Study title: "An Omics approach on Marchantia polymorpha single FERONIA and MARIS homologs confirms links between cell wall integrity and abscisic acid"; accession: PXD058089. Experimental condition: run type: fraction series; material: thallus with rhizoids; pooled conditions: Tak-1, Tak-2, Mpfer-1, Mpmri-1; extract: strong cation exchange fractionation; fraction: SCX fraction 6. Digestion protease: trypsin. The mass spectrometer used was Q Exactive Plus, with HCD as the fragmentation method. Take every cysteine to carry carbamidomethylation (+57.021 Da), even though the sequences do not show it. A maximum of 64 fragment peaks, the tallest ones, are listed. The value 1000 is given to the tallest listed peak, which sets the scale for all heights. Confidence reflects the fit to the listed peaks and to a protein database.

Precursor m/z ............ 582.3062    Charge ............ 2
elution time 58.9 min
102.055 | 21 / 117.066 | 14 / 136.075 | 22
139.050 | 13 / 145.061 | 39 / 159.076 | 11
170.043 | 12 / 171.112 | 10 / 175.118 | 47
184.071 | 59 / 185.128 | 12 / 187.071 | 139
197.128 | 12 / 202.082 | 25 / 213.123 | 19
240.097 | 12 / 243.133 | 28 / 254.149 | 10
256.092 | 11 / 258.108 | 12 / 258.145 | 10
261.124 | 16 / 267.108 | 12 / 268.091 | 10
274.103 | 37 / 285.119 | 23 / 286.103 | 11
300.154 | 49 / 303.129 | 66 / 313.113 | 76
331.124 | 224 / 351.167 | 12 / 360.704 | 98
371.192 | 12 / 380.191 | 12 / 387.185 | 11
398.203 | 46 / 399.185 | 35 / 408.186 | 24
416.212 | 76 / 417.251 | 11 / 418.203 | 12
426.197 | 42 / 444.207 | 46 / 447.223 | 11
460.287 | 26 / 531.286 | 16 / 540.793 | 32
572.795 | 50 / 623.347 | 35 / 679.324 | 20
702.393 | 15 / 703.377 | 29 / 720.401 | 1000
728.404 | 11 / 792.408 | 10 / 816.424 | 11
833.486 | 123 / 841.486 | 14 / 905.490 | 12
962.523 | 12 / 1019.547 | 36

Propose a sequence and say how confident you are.
GSGEIPYSVVR
Confidence: high, 99%

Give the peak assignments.
imm E 102.06, a2 117.07, imm Y 136.08, b2 145.06, int. GE-CO 159.08, y1 175.12, b3-H2O 184.07, int. GE 187.07, b3 202.08, int. EI 243.13, int. SGE-H2O 256.09, int. PY 261.12, int. SGE 274.10, int. GEI 300.15, a4 303.13, b4-H2O 313.11, b4 331.12, y6²⁺ 360.70, int. SGEI 387.19, a5 416.21, b5-H2O 426.20, b5 444.21, int. PYSV 447.22, y4 460.29, y5 623.35, y6-H2O 702.39, y6-NH3 703.38, y6 720.40, y7 833.49, y8 962.52, y9 1019.55

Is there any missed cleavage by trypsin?
It has none.

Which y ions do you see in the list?
y1, y4, y5, y6, y7, y8 and y9.

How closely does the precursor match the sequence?
Since the calculated m/z is 582.3064, the error works out to -0.3 ppm.

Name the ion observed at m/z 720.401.
The peak at m/z 720.401 is the ion y6, which here means the last 6 residues (PYSVVR), charge 1+.